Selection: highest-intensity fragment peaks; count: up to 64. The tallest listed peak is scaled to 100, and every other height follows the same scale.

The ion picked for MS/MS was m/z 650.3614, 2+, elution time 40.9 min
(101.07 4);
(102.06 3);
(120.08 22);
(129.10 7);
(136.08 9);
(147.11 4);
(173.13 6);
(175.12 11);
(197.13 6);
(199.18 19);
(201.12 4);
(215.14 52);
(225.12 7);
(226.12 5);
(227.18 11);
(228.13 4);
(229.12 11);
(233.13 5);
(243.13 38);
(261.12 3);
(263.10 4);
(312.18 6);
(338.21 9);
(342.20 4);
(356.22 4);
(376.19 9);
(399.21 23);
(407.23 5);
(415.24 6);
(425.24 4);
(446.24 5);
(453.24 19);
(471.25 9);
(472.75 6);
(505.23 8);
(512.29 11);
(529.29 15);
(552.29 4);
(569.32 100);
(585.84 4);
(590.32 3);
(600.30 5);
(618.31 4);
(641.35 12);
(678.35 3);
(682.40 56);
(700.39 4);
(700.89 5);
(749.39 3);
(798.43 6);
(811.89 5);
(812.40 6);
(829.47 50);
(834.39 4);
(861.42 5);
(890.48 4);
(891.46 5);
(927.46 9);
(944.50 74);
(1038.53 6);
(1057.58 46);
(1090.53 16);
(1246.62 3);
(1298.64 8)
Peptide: ELLDFLGLSHR
Confidence: 0.99
Close rivals: none
Modifications: none
Elemental formula: C59H94N16O17
Calculated monoisotopic mass: 1298.6983 Da
Precursor mass error: +7.7 ppm
Bonds covered: 10 of 10
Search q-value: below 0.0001
From protein: Phosphonate-transporting ATPase (Celly_3006, F0RCU1)
Measured neutral mass: 1298.708 Da
Fragment ions: y1 = 175.12, y2 = 312.18, y3 = 399.21, y4 = 512.29, y5 = 569.32, y6 = 682.40, y7 = 829.47, y7^2 = 415.24, y8 = 944.50, y8^2 = 472.75, y9 = 1057.58, y9^2 = 529.29, y10^2 = 585.84, b2 = 243.13, b3 = 356.22, b4 = 471.25, b5 = 618.31, y5-17 = 552.29, y8-17 = 927.46, b2-18 = 225.12, b3-18 = 338.21, b4-18 = 453.24, b5-18 = 600.30, a1 = 102.06, a2 = 215.14, a5 = 590.32, p-18^2 = 641.35, int(LS-28) = 173.13, int(LL-28) = 199.18, int(LS) = 201.12, int(LL) = 227.18, int(LD) = 229.12, int(DF) = 263.10, int(LLD) = 342.20, int(LDF) = 376.19, Imm-F = 120.08

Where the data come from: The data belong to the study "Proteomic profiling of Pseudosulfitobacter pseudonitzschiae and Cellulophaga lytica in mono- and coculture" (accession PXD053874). Species listed for the study: Cellulophaga lytica and Pseudosulfitobacter pseudonitzschiae. The study examines how coculture on agar affects the proteomes of the marine bacteria Pseudosulfitobacter pseudonitzschiae SW and Cellulophaga lytica PlyA2, which interact through microbial hitchhiking. Monocultures of each strain and cocultures were grown on rich marine agar, with four biological replicate plates per condition, and analysed by label-free shotgun proteomics. Sample details: material: cells from agar colonies; medium: RMAR agar (1.2% agar). The digest was prepared with trypsin. Peptides were fragmented with HCD and the spectra were recorded on Orbitrap Exploris 480.